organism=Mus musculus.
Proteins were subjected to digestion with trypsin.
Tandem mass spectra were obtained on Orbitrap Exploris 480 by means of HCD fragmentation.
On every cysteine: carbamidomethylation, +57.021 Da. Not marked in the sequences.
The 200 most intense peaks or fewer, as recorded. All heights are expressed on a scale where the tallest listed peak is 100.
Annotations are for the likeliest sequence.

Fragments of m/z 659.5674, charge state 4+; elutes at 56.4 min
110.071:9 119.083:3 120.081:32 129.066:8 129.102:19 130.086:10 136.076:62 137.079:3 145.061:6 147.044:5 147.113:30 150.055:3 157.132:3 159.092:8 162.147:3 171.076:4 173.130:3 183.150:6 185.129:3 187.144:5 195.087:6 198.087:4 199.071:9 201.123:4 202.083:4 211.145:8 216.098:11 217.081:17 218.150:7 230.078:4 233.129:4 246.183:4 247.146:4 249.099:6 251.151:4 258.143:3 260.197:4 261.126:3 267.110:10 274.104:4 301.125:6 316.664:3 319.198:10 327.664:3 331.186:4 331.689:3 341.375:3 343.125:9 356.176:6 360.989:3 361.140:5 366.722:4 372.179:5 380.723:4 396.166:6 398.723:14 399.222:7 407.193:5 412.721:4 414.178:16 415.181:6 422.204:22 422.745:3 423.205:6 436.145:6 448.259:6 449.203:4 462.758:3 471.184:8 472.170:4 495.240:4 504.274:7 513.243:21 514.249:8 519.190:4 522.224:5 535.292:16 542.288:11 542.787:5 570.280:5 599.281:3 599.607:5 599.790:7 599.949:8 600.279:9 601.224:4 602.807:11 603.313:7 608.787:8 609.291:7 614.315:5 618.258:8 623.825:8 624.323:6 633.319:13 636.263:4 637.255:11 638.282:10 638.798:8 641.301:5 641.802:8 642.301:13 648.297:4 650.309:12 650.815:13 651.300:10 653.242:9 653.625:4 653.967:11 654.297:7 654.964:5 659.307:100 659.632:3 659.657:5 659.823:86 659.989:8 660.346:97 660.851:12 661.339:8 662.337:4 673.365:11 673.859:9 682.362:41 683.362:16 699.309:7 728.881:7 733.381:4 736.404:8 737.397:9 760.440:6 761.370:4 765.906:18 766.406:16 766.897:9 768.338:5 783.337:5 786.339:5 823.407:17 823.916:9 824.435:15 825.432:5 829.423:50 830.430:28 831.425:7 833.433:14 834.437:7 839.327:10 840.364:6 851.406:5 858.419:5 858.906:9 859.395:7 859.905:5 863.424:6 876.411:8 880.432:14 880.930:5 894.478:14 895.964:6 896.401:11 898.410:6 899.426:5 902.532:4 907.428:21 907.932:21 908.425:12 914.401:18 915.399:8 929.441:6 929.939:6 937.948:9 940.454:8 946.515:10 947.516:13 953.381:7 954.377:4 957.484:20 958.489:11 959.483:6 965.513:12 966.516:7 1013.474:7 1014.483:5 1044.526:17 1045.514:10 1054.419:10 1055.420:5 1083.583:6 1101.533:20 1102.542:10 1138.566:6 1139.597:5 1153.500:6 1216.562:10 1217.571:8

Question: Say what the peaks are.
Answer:
- 147.113: y1 +K
- 246.183: y2 +V
- 504.274: y5 +GNS
- 633.319: y6 +E
- 833.433: y8 +TV
- 946.515: y9 +L
- 1083.583: y10 +H
- 542.288: y10++
- 623.825: y11++ +Y
- 673.365: y12++ +V
- 737.397: y13++ +Q
- 765.906: y14++ +G
- 823.407: y15++ +D
- 880.432: y16++ +N
- 937.948: y17++ +D
- 267.110: b2 +EH
- 414.178: b3 +F
- 513.243: b4 +V
- 761.370: b6 +FT
- 768.338: b20+++
- 129.102: y1-H2O
- 130.086: y1-NH3
- 728.881: y13-NH3++
- 929.441: y17-NH3++
- 249.099: b2-H2O
- 396.166: b3-H2O
- 495.240: b4-H2O
- 642.301: b5-H2O
- 372.179: b6-H2O++
- 637.255: b11-NH3++
- 110.071: immonium H
- 120.081: immonium F
- 136.076: immonium Y
- 137.079: immonium Y isotope
- 415.181: b3 isotope
- 514.249: b4 isotope
- 542.787: y10++ isotope
- 624.323: y11++ isotope
- 766.406: y14++ isotope
- 823.916: y15++ isotope
- 834.437: y8 isotope
- 880.930: y16++ isotope
- 929.939: y17-NH3++ isotope

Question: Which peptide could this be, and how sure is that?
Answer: EHFVFTDNDGQVYHLTVEGNSVK
Chance of being right: 99%

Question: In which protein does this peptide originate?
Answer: WD repeat-containing protein 11 (Wdr11, Q8K1X1), residues 676 to 698.